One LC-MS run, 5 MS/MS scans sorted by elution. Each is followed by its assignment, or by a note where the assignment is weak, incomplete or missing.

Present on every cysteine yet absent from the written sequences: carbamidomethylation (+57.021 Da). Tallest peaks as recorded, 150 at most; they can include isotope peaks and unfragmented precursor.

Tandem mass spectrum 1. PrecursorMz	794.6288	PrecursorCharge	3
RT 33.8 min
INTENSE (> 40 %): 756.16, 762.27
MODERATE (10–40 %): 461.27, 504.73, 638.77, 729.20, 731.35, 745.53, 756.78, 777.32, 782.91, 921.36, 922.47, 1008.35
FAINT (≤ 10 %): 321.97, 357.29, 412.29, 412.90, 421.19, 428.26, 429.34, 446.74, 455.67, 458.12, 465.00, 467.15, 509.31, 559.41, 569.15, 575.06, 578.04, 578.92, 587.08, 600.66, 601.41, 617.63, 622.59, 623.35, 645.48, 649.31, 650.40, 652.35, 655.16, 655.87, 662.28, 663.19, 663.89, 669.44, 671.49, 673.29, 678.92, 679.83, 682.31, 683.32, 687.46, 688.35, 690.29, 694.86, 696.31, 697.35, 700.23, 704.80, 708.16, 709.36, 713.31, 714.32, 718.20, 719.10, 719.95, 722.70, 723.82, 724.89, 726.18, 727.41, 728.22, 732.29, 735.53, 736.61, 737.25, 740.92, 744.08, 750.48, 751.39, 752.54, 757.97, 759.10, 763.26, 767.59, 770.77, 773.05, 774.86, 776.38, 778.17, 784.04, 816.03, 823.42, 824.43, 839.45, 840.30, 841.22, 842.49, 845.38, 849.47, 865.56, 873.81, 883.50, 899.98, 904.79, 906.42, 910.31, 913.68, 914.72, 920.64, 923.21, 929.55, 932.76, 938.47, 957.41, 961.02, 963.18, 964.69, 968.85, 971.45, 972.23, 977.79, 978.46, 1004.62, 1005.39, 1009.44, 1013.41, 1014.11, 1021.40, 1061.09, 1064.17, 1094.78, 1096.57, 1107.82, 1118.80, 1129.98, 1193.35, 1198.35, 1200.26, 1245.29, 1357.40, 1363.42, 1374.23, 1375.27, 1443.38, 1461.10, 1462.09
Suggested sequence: S[Phospho]GSEDEMKDADESPGS[Phospho]GDAPLK
Confidence: tentative
Other possibilities: SGS[Phospho]EDEMKDADESPGS[Phospho]GDAPLK [tentative]
Positional isomers that this scan does not fully resolve.
Peak identities, taking the likeliest candidate:
357.29	y3
428.26	y4
429.34	y4 iso1
458.12	b5-H3PO4
461.27	y9²⁺
504.73	y10²⁺
638.77	b12-H3PO4²⁺
669.44	y7-H3PO4
682.31	b13-H3PO4²⁺
718.20	b7-H3PO4
719.10	b7-H3PO4 iso1
722.70	b13-NH3²⁺ or b13-H2O²⁺
731.35	b13²⁺
762.27	precursor-H3PO4³⁺
823.42	y9-H3PO4
904.79	y17-H2O²⁺
921.36	y9
922.47	y9 iso1
964.69	b19-H3PO4²⁺
1008.35	y10
1009.44	y10 iso1
1245.29	b11
1363.42	b13-H3PO4

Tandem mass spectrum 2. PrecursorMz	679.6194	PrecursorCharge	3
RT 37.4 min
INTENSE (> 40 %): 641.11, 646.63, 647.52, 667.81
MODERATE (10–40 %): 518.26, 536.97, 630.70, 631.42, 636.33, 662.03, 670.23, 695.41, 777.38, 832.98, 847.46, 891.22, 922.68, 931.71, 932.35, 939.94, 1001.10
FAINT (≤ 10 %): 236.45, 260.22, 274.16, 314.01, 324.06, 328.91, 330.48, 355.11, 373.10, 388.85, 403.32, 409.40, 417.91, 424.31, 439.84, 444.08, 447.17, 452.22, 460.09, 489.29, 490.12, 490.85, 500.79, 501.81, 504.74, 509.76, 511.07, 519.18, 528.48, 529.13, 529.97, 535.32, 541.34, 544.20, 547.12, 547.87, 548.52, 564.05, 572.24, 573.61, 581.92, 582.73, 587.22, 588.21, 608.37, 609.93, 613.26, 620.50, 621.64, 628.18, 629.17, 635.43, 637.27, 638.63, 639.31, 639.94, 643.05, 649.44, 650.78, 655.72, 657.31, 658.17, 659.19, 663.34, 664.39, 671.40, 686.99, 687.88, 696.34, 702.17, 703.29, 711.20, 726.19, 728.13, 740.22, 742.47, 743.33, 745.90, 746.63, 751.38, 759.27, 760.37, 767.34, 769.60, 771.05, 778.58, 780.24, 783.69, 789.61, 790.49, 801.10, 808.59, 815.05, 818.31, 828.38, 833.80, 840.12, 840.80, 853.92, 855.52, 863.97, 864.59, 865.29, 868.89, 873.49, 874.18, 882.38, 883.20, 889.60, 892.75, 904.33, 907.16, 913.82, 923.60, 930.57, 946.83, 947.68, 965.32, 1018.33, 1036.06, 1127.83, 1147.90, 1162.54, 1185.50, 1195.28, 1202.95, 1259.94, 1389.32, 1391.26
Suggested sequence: SATLSSTESTAS[Phospho]GMQDEVR
Confidence: fairly confident
Other possibilities: SATLSSTEST[Phospho]ASGMQDEVR [doubtful]
Positional isomers that this scan does not fully resolve.
PTMs: phosphorylation on S12; Molecular formula: C76H130N23O38PS; Theoretical neutral mass: 2035.8405 Da; Residues the ladder does not order: S1-A2, E8-S9, A11-Q15
Peak identities, taking the likeliest candidate:
260.22	b3
274.16	y2
403.32	y3
452.22	y8-H3PO4²⁺
509.76	b11-H2O²⁺
518.26	y4
519.18	y4 iso1
536.97	y9²⁺
587.22	y10²⁺
630.70	y11²⁺ or b13²⁺
646.63	precursor-H3PO4³⁺
695.41	y12²⁺
745.90	y13²⁺
777.38	y6 or b8
789.61	y14²⁺
832.98	y15²⁺
873.49	b17-H2O²⁺
882.38	b17²⁺
891.22	y17-H3PO4²⁺
932.35	b18²⁺
939.94	y17²⁺
1185.50	b12-H2O

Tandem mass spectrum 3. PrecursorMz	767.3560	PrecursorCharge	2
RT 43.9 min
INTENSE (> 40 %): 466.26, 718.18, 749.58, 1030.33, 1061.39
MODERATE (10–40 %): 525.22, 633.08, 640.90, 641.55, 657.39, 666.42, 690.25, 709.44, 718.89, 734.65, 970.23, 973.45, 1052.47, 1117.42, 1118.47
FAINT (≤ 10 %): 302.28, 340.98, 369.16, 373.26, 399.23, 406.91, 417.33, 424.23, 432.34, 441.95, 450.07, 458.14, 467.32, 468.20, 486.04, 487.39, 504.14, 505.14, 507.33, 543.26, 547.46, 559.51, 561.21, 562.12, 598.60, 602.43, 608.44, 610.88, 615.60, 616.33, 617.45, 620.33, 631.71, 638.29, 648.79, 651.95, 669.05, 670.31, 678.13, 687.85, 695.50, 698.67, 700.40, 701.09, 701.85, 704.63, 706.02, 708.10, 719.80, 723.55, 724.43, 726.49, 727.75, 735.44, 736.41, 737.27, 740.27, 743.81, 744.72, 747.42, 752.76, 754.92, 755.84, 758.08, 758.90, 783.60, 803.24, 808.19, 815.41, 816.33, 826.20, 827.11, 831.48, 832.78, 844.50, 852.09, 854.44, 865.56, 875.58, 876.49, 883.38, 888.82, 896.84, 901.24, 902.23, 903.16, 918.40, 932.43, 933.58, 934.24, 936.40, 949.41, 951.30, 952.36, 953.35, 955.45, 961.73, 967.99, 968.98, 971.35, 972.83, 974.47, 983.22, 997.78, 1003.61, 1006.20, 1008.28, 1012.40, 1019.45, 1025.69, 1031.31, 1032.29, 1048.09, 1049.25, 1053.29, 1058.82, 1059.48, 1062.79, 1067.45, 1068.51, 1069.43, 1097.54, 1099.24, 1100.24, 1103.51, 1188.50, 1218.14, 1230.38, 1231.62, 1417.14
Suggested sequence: TTTLSGPWGS[Phospho]PPPR
Confidence: confident
PTMs: phosphorylation on S10; Molecular formula: C65H101N18O23P; Theoretical neutral mass: 1532.7025 Da; Residues the ladder does not order: T3-L4, P7-W8, P12-R14
Peak identities:
369.16	y3
399.23	b4-H2O
417.33	b4
466.26	y4
467.32	y4 iso1
504.14	b5
543.26	b6-H2O
561.21	b6
562.12	b6 iso1
633.08	y5
657.39	y12-H2O²⁺
666.42	y12²⁺
690.25	y6
718.18	precursor-H3PO4²⁺
844.50	b8
883.38	b9-H2O
932.43	y9-H3PO4
933.58	y9-H3PO4 iso1
973.45	y8
974.47	y8 iso1
1012.40	y9-H2O
1019.45	y10-H3PO4
1030.33	y9
1031.31	y9 iso1
1067.45	b11-H3PO4
1068.51	b10
1069.43	b10 iso1
1117.42	y10
1118.47	y10 iso1

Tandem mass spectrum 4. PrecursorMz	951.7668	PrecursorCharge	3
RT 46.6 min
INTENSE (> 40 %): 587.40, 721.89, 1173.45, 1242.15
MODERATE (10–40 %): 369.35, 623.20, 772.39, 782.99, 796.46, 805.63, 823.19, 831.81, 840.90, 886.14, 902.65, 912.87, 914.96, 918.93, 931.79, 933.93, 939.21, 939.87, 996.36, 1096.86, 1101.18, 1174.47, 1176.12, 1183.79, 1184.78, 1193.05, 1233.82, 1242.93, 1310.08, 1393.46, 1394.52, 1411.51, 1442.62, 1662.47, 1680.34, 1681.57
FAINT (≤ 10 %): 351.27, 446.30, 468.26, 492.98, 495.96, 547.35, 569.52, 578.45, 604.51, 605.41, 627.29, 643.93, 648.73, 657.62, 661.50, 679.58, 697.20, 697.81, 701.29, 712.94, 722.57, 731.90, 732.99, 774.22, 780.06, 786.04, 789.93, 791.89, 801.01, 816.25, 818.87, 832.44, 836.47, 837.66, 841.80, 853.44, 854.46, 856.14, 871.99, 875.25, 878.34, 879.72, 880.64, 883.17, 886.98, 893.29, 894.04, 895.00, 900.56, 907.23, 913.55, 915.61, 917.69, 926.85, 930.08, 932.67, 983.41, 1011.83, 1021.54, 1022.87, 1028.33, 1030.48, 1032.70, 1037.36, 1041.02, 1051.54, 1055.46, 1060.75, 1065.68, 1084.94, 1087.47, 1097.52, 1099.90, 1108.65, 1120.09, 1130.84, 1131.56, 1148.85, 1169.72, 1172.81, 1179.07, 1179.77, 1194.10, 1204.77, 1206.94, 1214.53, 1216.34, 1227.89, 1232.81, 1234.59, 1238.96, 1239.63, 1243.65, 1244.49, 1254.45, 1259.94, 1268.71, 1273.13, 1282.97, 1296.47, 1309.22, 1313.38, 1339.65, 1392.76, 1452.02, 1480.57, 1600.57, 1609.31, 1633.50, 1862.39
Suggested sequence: S[Phospho]PLLS[Phospho]ASHSGNVTPTAPPYLQESSPR
Confidence: doubtful
Other possibilities: S[Phospho]PLLSAS[Phospho]HSGNVTPTAPPYLQESSPR [doubtful]; SPLLS[Phospho]AS[Phospho]HSGNVTPTAPPYLQESSPR [doubtful]; S[Phospho]PLLSASHS[Phospho]GNVTPTAPPYLQESSPR [doubtful]
Positional isomers that this scan does not fully resolve.
Peak identities, taking the likeliest candidate:
587.40	y10²⁺
697.20	b13-H2O²⁺
721.89	y13²⁺
772.39	y14²⁺
791.89	b16-H3PO4²⁺
796.46	b15-H2O²⁺
805.63	b15²⁺
831.81	b16-H2O²⁺
840.90	b16²⁺
907.23	y17²⁺
918.93	precursor-H3PO4³⁺
1173.45	y10
1174.47	y10 iso1
1242.15	b24-H3PO4²⁺
1244.49	y11
1313.38	b13-H3PO4
1393.46	b13-H2O
1394.52	b13-H2O iso1
1411.51	b13
1442.62	y13
1662.47	b16-H2O
1680.34	b16

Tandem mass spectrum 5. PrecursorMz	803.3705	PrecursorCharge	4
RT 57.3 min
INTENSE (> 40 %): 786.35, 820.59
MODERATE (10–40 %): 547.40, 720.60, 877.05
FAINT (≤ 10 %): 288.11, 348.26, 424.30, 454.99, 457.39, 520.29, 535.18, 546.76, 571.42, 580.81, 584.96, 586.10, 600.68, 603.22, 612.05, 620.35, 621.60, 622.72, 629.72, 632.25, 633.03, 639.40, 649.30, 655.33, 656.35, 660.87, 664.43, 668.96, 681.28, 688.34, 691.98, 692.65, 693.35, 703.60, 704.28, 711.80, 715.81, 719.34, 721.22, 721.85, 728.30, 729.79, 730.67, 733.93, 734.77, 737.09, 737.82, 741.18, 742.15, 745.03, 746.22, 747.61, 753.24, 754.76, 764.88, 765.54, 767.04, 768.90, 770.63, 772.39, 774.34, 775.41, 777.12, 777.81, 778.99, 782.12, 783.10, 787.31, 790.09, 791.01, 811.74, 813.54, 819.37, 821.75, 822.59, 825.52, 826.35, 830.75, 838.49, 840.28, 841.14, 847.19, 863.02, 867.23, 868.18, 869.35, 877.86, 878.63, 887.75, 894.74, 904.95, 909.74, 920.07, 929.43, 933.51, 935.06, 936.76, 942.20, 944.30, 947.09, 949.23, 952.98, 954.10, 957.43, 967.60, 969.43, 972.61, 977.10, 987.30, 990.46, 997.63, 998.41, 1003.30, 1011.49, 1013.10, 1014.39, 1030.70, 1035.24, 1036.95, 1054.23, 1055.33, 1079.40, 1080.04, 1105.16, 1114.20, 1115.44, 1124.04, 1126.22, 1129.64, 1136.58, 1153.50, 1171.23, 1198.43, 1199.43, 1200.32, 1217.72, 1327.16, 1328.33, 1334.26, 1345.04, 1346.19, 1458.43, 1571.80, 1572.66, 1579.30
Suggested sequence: EASS[Phospho]PGQGS[Phospho]PLSSLLPSASVPESMTVHELR
Confidence: tentative
Other possibilities: EAS[Phospho]SPGQGS[Phospho]PLSSLLPSASVPESMTVHELR [doubtful]; EAS[Phospho]S[Phospho]PGQGSPLSSLLPSASVPESMTVHELR [doubtful]; EASS[Phospho]PGQGSPLS[Phospho]SLLPSASVPESMTVHELR [doubtful]
Positional isomers that this scan does not fully resolve.
Peak identities, taking the likeliest candidate:
547.40	y15³⁺
728.30	y13²⁺
729.79	b14²⁺
737.09	b7
778.99	precursor-H3PO4⁴⁺
786.35	b15²⁺
820.59	y15²⁺
877.05	y16²⁺
933.51	y17²⁺
977.10	y18²⁺
1198.43	y10
1199.43	y10 iso1
1328.33	b13-NH3
1458.43	b14

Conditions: Species: Mus musculus. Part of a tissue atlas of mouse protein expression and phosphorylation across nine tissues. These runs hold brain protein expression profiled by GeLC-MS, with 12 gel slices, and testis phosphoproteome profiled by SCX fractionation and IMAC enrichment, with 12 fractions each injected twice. Recorded for this sample: run type: fraction series; material: testis; extract: phosphopeptides, SCX-IMAC enrichment; fraction: 4. The protease used was trypsin. MS/MS on LTQ Orbitrap, fragmentation by CID. Expect fragment mass errors of up to 0.5 m/z.